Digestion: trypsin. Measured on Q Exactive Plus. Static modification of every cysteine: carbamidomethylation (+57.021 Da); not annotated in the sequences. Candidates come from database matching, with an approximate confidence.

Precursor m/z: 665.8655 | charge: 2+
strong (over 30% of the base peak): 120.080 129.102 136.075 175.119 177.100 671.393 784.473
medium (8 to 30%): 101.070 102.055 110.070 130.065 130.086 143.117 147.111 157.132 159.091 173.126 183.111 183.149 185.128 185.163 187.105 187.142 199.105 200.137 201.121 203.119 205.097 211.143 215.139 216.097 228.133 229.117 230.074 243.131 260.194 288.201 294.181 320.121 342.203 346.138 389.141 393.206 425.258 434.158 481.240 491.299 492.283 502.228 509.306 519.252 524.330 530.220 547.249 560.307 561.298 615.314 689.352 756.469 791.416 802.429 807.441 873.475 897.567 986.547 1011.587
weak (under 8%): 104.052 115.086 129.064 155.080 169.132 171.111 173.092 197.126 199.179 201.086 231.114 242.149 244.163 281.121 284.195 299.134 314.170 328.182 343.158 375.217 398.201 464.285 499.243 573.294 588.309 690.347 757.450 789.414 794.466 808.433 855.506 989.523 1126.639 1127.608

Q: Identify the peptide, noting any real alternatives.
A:
- GFDNIIFVHIR	confident, 99%

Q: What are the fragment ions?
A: [(175.119, "y1"), (288.201, "y2"), (425.258, "y3"), (524.330, "y4"), (671.393, "y5"), (784.473, "y6"), (897.567, "y7"), (1126.639, "y9"), (205.097, "b2"), (320.121, "b3"), (547.249, "b5"), (530.220, "b5-NH3"), (177.100, "a2"), (519.252, "a5"), (343.158, "DNI internal"), (110.070, "imm H"), (120.080, "imm F")]

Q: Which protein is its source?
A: Probable plastid-lipid-associated protein 12, chloroplastic (PAP12, Q8LAP6), residues 397 to 407 (other genes whose proteins hold it: 2).